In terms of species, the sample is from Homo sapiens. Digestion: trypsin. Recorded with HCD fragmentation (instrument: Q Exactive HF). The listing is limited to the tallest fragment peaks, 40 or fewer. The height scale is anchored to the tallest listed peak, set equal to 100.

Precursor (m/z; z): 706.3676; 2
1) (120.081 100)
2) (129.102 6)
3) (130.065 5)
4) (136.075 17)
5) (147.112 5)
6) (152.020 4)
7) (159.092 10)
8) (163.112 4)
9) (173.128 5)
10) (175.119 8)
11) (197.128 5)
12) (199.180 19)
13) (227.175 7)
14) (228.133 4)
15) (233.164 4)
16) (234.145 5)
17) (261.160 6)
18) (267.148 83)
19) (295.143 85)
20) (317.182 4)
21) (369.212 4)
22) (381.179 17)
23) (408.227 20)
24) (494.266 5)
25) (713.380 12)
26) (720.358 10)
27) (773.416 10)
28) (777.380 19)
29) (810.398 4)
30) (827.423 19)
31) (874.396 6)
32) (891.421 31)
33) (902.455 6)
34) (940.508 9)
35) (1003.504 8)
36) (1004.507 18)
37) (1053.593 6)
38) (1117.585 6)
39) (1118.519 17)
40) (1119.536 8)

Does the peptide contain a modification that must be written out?
Yes, it carries oxidation on M10.

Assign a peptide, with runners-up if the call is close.
FFLINGPEIM(+15.99)SK
Match confidence: confident, 99%

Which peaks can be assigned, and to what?
120.081: imm(F)
295.143: b2
267.148: a2
891.421: y8
408.227: b3
199.180: internal-LI-CO
777.380: y7
827.423: y8-CH4SO
1004.507: y9
381.179: y3
713.380: y7-CH4SO
720.358: y6
940.508: y9-CH4SO
227.175: internal-LI
874.396: y8-NH3
1053.593: y10-CH4SO
1117.585: y10
261.160: internal-FL
129.102: y1-H2O
147.112: y1
494.266: y4
234.145: y2
233.164: internal-FL-CO
317.182: y3-CH4SO
228.133: internal-IN